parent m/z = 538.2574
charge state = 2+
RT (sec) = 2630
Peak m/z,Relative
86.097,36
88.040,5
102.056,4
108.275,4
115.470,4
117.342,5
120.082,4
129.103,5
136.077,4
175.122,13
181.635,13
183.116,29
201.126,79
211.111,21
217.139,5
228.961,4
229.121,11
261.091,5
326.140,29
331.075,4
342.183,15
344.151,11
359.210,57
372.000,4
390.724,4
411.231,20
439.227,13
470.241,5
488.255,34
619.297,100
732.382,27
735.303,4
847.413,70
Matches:
#1 EVDIMEPSR [99%]
PTMs: none
Chemical formula: C44H74N12O17S
Calculated monoisotopic mass: 1074.5016 Da
Matched intensity: 82%
Bonds covered: 6 of 8
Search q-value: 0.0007
Cleavage: one end was not made by the enzyme
Interpreted peaks:
- immonium L/I, 86.097
- immonium D, 88.040
- a1, 102.056
- y1, 175.122
- a2, 201.126
- b2-H2O, 211.111
- b2, 229.121
- b3-H2O, 326.140
- y3-NH3, 342.183
- b3, 344.151
- y3, 359.210
- b4-H2O, 439.227
- y4-H2O, 470.241
- y4, 488.255
- y5, 619.297
- y6, 732.382
- y7, 847.413

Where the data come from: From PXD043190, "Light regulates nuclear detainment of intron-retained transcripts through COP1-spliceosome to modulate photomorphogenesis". Species of origin: Arabidopsis thaliana. Sample conditions: genotype: DCS2 overexpression (YFP tag); treatment: immunoprecipitation bait DCS2 (YFP tag). Protease for the digest: trypsin. Tandem mass spectra were obtained on Orbitrap Fusion by means of HCD fragmentation.